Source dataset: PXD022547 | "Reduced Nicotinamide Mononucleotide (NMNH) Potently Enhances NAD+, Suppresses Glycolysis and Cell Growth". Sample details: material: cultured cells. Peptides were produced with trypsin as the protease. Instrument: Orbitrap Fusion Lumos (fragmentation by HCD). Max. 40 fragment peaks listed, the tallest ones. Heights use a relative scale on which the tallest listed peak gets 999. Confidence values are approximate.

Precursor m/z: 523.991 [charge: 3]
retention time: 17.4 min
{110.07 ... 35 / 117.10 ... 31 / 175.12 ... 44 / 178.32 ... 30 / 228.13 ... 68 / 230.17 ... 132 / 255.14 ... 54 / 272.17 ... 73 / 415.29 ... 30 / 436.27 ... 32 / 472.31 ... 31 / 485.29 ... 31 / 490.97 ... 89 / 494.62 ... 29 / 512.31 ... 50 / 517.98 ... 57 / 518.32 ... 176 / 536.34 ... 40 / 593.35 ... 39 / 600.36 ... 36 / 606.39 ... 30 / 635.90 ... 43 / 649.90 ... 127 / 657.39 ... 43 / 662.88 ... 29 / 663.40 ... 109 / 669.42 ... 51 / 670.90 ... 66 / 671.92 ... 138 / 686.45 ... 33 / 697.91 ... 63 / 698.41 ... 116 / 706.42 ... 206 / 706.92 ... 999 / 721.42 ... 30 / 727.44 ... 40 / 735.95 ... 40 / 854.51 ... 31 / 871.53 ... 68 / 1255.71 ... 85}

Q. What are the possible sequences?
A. VQNK(tmt)GQGK(tmt)PR
Match probability: 0.99
Alternative assignments: none found

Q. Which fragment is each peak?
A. 175.12: y_1+, 272.17: y_2+, 686.45: y_4+, 871.53: y_6+, 436.27: y_6++, 671.92: y_8++, 735.95: y_9++, 490.97: y_9+++, 228.13: b_2+, 649.90: b_8++, 255.14: y_2-NH3+, 669.42: y_4-NH3+, 854.51: y_6-NH3+, 606.39: y_7-NH3++, 663.40: y_8-NH3++, 727.44: y_9-NH3++, 517.98: parent-H2O+++, 518.32: parent-NH3+++, 600.36: internal QNK(tmt), 657.39: internal QNK(tmt)G, 230.17: tag ion